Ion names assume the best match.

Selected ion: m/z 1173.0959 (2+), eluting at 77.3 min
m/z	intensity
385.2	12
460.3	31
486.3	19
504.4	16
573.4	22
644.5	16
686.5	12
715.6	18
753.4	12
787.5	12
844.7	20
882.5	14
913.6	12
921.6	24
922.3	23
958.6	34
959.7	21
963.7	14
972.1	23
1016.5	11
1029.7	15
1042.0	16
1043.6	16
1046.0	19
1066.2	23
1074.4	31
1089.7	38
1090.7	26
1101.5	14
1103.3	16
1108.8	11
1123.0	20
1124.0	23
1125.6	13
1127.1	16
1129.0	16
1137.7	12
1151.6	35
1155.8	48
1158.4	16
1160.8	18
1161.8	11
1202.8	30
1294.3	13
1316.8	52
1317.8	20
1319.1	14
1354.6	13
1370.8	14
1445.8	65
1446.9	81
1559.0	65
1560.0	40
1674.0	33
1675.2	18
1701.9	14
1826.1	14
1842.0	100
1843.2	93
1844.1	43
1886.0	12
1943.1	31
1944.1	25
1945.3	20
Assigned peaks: y4 460.3 | y6 +AI 644.5 | y7 +A 715.6 | y8 +E 844.7 | y9 +N 958.6 | y10 +M 1089.7 | y11 +L 1202.8 | y12 +N 1316.8 | y13 +E 1445.8 | y14 +I 1559.0 | y15 +D 1674.0 | y17 +PA 1842.0 | y17++ 921.6 | y18 +T 1943.1 | y18++ 972.1 | y19++ +F 1046.0 | y20++ +G 1074.4 | y21++ +P 1123.0 | b5 504.4 | b8 +PAD 787.5 | b10 +IE 1029.7 | b16 1701.9 | b18 +AI 1886.0 | b4-H2O 385.2 | b5-H2O 486.3 | b9-H2O 882.5 | b11-H2O 1125.6 | b13-NH3 1370.8 | y5 or a6 573.4 | y9 13C 959.7 | y10 13C 1090.7 | y12 13C 1317.8 | y14 13C 1560.0 | y15 13C 1675.2 | y17 13C 1843.2 | y18 13C 1944.1
Hits:
1. TPGFTPADIENLMNEAAILTAR | firm, 99%
Explained intensity: 65%
Bonds covered: 16 of 21
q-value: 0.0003

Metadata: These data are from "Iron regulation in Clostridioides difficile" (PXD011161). Species of origin: Clostridioides difficile 050-P50-2011. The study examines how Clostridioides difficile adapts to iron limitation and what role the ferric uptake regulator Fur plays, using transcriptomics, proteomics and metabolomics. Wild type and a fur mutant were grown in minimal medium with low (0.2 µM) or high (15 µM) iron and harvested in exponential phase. Sample conditions: material: cells (cytoplasmic proteome); genotype: wild type; treatment: low iron; dose: 0.2 µM iron; time: exponential growth phase; medium: Clostridium difficile minimal medium (CDMM). The digesting enzyme was trypsin. Which instrument and fragmentation? LTQ Orbitrap Elite and CID. Fragment m/z values are accurate only to about 0.5.